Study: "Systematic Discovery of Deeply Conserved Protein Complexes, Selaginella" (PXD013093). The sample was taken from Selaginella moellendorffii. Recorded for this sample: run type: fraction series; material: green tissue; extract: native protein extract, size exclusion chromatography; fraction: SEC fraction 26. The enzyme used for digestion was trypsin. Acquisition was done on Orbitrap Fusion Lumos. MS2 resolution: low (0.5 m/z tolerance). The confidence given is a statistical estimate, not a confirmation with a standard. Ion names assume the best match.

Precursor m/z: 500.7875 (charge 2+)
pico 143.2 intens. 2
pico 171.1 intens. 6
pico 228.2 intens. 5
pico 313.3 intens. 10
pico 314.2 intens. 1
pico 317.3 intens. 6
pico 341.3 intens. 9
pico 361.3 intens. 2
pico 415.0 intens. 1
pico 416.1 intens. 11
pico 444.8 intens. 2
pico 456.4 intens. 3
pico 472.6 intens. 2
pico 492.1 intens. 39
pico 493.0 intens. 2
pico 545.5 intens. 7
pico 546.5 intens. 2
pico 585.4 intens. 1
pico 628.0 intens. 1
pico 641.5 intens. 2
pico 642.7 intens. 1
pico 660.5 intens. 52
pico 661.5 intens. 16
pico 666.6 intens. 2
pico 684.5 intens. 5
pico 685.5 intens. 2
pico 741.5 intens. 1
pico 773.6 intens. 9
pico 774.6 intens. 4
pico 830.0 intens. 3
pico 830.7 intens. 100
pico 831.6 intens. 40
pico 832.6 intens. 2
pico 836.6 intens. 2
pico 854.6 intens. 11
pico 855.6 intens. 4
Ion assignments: b2 171.1; b3 228.2; a4 313.3; y3 317.3; b4 341.3; y8^2+ or y4 416.1; b5 456.4; y9^2+ 472.6; parent-18^2+ 492.1; y5 545.5; y5 isotope 546.5; b6 585.4; y6 660.5; y6 isotope 661.5; b7 684.5; b7 isotope 685.5; b8 741.5; y7 773.6; y7 isotope 774.6; y8 830.7; y8 isotope 831.6; b9-18 836.6; b9 854.6; b9 isotope 855.6
Best match: GLGLDEVGIK
ID confidence: 0.99
Modifications: none
Bonds covered: 9 of 9
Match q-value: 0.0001
Protein match: Dihydrolipoyl dehydrogenase (SELMODRAFT_445122, D8SFW3)
Protein positions: 323-332
Residues whose order the peaks leave open: none